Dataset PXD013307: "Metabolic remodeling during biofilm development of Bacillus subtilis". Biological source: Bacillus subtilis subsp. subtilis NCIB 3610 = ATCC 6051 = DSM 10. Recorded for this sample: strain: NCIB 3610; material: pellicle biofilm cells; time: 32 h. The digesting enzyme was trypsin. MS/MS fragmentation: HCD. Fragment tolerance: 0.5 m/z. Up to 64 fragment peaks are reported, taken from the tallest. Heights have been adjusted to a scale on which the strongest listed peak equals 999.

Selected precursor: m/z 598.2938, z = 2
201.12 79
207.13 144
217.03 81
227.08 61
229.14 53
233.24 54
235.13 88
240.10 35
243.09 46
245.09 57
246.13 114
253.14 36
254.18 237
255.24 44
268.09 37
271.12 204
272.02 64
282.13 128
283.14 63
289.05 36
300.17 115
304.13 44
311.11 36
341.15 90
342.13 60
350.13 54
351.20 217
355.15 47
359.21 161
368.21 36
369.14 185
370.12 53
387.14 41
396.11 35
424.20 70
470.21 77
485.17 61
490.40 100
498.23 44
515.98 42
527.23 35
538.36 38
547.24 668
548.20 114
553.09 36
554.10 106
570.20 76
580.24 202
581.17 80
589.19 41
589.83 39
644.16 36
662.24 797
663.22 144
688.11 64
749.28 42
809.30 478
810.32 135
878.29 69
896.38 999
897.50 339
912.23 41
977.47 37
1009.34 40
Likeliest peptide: EGISFDGMLAR (high, 99%)
Monoisotopic mass: 1194.5703 Da | Cleavages seen: 7 of 10 | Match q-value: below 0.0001 | Protein: Low molecular weight protein-tyrosine-phosphatase YfkJ (yfkJ, O35016) | Protein positions: 62-72 | Taxon: Bacillus subtilis
Ion assignments: {"y2-NH3": 229.14, "y2": 246.13, "b3-H2O": 282.13, "b3": 300.17, "y3-H2O": 341.15, "y3": 359.21, "b4-H2O": 369.14, "b4": 387.14, "y4": 490.40, "y5": 547.24, "y5 M+1": 548.20, "y6": 662.24, "y6 M+1": 663.22, "y7": 809.30, "y7 M+1": 810.32, "y8-H2O": 878.29, "y8": 896.38, "y8 M+1": 897.50}